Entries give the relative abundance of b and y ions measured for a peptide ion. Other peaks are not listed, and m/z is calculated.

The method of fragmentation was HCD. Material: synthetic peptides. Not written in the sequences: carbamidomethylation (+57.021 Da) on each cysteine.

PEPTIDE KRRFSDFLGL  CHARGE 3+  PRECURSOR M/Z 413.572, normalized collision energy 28
m/z 132.102, intensità 3916 (y1)
m/z 189.123, intensità 2517 (y2)
m/z 395.720, intensità 6611 (b6++)
m/z 469.254, intensità 4621 (b7++)
m/z 525.796, intensità 3620 (b8++)
m/z 554.307, intensità 9999 (b9++)

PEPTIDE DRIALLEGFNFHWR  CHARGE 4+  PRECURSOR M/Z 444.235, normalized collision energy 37
m/z 175.119, intensità 7714 (y1)
m/z 272.135, intensità 2442 (b2)
m/z 361.198, intensità 5688 (y2)
m/z 385.219, intensità 1723 (b3)
m/z 456.257, intensità 9999 (b4)
m/z 482.233, intensità 1433 (y7++)
m/z 498.257, intensità 5229 (y3)
m/z 569.341, intensità 9760 (b5)
m/z 645.326, intensità 2020 (y4)
m/z 682.425, intensità 1207 (b6)
m/z 759.369, intensità 4597 (y5)

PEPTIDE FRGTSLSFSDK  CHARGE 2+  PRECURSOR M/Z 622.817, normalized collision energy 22
m/z 147.113, intensità 9345 (y1)
m/z 262.140, intensità 4848 (y2)
m/z 304.177, intensità 2284 (b2)
m/z 349.172, intensità 5605 (y3)
m/z 492.251, intensità 809 (b9++)
m/z 496.240, intensità 2605 (y4)
m/z 549.278, intensità 1194 (b5)
m/z 549.283, intensità 1194 (y10++)
m/z 549.764, intensità 1454 (b10++)
m/z 583.272, intensità 2204 (y5)
m/z 662.362, intensità 3654 (b6)
m/z 749.394, intensità 3105 (b7)
m/z 896.462, intensità 3820 (b8)
m/z 941.457, intensità 4087 (y9)
m/z 983.495, intensità 3481 (b9)
m/z 1098.521, intensità 9999 (b10)

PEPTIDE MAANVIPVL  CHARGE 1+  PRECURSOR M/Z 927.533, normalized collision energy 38
m/z 203.085, intensità 5024 (b2)
m/z 231.170, intensità 2964 (y2)
m/z 274.122, intensità 5844 (b3)
m/z 328.223, intensità 3994 (y3)
m/z 388.165, intensità 9999 (b4)
m/z 487.233, intensità 9208 (b5)